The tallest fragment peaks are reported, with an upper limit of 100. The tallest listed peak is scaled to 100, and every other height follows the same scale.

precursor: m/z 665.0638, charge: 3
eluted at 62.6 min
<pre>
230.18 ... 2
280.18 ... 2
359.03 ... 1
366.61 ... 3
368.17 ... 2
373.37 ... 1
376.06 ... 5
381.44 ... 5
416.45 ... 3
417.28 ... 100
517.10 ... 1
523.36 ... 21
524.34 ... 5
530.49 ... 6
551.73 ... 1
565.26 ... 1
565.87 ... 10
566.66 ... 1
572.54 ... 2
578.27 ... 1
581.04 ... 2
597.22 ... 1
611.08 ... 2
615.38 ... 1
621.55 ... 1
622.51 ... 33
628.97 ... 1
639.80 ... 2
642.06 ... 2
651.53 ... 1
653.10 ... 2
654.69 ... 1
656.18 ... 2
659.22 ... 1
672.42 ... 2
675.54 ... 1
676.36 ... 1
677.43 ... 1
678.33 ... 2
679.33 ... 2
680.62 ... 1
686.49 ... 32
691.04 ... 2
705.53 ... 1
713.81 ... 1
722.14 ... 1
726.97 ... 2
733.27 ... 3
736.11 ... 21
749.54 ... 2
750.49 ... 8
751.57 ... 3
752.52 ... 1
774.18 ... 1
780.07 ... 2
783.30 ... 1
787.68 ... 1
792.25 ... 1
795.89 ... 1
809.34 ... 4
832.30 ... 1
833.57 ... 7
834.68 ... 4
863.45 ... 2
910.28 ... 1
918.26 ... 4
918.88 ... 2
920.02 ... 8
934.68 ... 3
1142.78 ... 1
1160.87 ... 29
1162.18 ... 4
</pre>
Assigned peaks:
523.36 → y2+ +FK(+229.16)
622.51 → y3+ +V
750.49 → y4+ +Q
934.68 → y6+ +AL
1160.87 → y8+ +PE
833.57 → b3+ +(+229.16)-K(+229.16)MD
417.28 → b3++
530.49 → b5++ +PE
565.87 → b6++ +A
686.49 → b8++ +LQ
736.11 → b9++ +V
726.97 → b9-H2O++
524.34 → y2+ isotope
751.57 → y4+ isotope
834.68 → b3+ isotope
Assignment: (+229.16)-K(+229.16)MDPEALQVFK(+229.16)
Reliability: 99%
Competing matches: none
Bonds covered: 6 of 10
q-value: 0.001
Protein match: Ankyrin repeat and SOCS box protein 1 (Asb1, Q9WV74)
Position in protein: 281-291
Protein's organism: Mus musculus
Precursor neutral mass: 1992.170 Da
Order taken from the database: K1-D3, P4-E5, F10-K11

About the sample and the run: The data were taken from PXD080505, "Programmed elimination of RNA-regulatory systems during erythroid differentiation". Organisms in this study: Homo sapiens and Mus musculus. Experimental condition: material: sorted blood reticulocytes; method: TMT multiplexed, SPS-MS3 with FAIMS; fraction: BPRP fraction 03. Protein digestion was performed with trypsin. The data were collected using CID fragmentation. Expect fragment mass errors of up to 0.5 m/z.